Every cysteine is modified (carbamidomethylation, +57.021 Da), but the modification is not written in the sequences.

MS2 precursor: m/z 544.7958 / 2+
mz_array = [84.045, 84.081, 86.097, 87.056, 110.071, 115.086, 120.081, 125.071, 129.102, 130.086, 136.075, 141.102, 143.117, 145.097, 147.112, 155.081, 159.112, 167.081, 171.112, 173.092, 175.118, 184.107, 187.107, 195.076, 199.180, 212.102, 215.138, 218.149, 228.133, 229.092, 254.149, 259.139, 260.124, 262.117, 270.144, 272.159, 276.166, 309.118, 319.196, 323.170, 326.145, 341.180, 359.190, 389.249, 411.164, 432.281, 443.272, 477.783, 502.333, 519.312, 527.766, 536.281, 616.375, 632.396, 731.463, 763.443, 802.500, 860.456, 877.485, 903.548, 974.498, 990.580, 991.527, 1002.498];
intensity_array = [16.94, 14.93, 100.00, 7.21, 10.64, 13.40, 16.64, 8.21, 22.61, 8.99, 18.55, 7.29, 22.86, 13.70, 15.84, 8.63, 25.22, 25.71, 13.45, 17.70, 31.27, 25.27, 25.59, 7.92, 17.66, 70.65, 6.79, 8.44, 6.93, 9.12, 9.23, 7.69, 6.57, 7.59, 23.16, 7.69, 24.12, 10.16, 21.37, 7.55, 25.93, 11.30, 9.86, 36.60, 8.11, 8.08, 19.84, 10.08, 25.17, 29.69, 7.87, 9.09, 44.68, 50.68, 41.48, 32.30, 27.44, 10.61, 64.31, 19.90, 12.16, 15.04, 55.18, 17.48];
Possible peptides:
* PNNFNIITR (confidence 99%)
Modifications: none | Molecular formula: C48H77N15O14 | Backbone bonds with an ion: 8 of 8 | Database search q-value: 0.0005 | Source protein: Filamin B (FLNB, A0A671XTP3) | Protein positions: 1353-1361
Ions assigned:
86.097 → immonium L/I
87.056 → immonium N
120.081 → immonium F
175.118 → y(1)+
184.107 → a(2)+
195.076 → b(2)-NH3+
212.102 → b(2)+
215.138 → internal IT
228.133 → internal NI
229.092 → internal NN
259.139 → y(2)-NH3+
262.117 → internal NF
276.166 → y(2)+
309.118 → b(3)-NH3+
326.145 → b(3)+
389.249 → y(3)+
502.333 → y(4)+
536.281 → prec-NH3++
616.375 → y(5)+
763.443 → y(6)+
860.456 → y(7)-NH3+
877.485 → y(7)+
974.498 → y(8)-NH3+
991.527 → y(8)+

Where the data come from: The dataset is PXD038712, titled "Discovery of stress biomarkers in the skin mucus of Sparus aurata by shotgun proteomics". The sample originates from Sparus aurata. The sample: material: skin mucus; treatment: hypoxia. Digestion: trypsin. MS/MS acquired on Q Exactive.